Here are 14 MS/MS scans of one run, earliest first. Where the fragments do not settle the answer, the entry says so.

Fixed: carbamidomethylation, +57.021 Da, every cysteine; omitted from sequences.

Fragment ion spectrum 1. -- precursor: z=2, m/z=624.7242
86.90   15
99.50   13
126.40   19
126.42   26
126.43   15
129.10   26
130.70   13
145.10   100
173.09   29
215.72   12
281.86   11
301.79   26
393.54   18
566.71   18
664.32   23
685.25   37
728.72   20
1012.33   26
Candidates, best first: no confident match

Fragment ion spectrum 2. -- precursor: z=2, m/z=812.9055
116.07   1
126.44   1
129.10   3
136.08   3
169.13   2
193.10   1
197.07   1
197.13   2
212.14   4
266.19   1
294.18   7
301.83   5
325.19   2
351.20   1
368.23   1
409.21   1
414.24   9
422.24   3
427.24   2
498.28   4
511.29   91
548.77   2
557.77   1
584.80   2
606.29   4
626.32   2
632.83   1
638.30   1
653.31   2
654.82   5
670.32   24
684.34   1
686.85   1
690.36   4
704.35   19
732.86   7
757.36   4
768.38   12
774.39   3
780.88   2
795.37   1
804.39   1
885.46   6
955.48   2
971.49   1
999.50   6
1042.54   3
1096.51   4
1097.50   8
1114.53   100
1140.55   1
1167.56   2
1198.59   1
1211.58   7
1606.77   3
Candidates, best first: unidentified

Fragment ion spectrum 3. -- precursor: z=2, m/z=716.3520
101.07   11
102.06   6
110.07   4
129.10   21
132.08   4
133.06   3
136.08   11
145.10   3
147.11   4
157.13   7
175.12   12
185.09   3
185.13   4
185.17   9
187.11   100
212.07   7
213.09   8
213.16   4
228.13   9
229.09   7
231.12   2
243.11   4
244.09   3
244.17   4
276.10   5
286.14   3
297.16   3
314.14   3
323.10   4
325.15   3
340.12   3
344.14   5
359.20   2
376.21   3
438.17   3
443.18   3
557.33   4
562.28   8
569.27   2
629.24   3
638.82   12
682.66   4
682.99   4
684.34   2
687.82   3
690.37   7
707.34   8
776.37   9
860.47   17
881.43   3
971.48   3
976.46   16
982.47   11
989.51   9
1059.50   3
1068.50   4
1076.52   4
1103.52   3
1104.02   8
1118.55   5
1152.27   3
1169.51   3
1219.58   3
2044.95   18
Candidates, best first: not identified

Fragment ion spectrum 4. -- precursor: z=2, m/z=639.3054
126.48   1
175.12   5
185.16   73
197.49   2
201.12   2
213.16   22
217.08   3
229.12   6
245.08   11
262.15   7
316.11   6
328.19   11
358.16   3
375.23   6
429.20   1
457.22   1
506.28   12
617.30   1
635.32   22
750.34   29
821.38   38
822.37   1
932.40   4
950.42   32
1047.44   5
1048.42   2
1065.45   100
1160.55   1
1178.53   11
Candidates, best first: unknown

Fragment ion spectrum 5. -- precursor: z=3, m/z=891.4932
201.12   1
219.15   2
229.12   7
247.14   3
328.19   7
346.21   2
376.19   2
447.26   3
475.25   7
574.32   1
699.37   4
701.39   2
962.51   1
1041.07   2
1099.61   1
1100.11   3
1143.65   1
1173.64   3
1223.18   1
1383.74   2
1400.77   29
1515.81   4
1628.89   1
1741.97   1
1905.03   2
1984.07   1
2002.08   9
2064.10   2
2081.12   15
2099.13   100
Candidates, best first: none found

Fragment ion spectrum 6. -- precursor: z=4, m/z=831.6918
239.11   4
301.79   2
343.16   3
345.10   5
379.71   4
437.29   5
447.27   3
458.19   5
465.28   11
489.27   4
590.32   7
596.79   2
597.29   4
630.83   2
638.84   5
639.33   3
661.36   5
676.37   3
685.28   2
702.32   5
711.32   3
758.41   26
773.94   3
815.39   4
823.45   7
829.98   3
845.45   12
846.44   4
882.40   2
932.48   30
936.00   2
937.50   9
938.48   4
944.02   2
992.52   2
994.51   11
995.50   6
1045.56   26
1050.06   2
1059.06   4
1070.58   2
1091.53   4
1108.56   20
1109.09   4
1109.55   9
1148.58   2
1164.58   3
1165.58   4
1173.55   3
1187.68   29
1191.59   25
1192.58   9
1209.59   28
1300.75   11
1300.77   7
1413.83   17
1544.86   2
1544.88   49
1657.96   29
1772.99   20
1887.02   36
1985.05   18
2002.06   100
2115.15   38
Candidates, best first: no reliable match
Seems to contain ions of: IITHPNFNGNTLDNDIM[Oxidation]LIKLSSPATLNSR (4+, m/z 832.19): b4 465.28, y5 590.32, y6 661.36, b6 676.37, y7 758.41, b7 823.45, y8 845.45, y9 932.48, b8 937.50, b9 994.51

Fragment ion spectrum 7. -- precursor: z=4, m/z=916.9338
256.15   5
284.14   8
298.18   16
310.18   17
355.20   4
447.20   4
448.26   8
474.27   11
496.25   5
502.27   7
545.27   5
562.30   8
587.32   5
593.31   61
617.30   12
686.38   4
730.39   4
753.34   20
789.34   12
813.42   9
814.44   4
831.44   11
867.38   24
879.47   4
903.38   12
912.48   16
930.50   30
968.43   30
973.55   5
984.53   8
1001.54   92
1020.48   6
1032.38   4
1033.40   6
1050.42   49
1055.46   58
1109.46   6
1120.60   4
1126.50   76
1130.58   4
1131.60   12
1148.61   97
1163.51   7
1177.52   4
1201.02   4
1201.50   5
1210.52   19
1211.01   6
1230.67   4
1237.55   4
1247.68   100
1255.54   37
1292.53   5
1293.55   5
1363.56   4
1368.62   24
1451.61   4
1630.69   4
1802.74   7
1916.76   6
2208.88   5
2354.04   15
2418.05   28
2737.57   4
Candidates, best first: no reliable match

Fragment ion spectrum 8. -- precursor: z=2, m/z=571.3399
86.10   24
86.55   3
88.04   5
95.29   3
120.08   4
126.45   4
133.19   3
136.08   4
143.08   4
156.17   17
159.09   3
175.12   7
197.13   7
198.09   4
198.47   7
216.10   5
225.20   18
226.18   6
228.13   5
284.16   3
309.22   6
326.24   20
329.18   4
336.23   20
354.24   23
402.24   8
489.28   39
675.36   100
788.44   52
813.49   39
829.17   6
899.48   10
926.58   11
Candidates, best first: unassigned

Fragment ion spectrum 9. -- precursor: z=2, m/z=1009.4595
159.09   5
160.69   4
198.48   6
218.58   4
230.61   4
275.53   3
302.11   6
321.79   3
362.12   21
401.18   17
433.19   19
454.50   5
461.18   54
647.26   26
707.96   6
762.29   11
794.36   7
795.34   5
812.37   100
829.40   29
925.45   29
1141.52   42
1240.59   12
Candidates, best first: no confident match

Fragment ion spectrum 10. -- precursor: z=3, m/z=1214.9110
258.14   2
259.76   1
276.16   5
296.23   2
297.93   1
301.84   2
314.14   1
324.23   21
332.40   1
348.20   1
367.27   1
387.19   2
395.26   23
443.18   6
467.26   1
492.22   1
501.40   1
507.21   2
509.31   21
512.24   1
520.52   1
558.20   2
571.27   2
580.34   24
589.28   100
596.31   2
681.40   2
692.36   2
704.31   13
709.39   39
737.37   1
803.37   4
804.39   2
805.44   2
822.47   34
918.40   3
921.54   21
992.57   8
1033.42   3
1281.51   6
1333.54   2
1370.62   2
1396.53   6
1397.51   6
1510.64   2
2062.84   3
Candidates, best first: not identified

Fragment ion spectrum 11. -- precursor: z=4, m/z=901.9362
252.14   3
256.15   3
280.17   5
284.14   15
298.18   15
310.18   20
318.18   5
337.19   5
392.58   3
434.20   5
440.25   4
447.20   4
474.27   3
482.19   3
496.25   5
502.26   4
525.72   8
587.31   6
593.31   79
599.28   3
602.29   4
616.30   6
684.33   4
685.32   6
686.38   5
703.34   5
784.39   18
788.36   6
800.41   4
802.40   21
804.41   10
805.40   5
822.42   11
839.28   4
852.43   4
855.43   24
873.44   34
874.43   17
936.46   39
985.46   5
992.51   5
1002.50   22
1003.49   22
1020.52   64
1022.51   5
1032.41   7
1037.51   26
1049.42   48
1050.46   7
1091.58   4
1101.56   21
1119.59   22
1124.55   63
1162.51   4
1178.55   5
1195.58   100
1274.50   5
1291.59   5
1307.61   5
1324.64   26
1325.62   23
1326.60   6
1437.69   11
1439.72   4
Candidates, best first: none found

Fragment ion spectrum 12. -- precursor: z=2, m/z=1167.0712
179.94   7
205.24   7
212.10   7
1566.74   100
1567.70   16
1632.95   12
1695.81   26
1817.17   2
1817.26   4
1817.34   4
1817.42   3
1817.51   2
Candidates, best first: unassigned

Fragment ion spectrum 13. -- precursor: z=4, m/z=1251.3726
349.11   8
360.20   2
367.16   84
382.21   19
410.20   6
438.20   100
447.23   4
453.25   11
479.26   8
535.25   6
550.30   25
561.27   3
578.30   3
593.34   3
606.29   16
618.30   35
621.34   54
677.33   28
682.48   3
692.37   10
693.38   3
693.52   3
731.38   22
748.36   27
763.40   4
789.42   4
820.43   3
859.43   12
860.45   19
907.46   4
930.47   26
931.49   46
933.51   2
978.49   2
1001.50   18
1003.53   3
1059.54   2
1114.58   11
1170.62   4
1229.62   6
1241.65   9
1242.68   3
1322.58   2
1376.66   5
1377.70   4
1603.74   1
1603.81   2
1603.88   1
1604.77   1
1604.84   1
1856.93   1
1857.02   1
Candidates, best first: no reliable match

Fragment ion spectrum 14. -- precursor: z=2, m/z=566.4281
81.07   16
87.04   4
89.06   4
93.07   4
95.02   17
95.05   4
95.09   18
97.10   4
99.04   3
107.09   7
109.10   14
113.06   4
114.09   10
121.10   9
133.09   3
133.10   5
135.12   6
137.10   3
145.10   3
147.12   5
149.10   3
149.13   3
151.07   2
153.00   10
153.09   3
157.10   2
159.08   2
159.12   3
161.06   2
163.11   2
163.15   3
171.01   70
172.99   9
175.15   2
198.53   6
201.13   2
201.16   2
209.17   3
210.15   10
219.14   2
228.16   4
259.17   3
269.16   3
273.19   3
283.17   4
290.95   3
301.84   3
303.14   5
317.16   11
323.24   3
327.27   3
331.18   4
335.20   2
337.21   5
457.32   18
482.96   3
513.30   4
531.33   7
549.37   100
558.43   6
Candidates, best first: unidentified

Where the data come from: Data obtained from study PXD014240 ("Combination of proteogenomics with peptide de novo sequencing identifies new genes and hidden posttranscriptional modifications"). Species of origin: Sordaria macrospora. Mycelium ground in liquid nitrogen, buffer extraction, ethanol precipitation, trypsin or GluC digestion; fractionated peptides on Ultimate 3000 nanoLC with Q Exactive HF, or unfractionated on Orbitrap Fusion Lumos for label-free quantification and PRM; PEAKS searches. Experimental condition: strain: R19027 (wild type); genotype: wild type; genome: PRJNA391581; material: mycelium; time: 7 days; medium: BMM liquid medium; method: trypsin digestion, pH 8. Enzymatic digestion was performed using trypsin.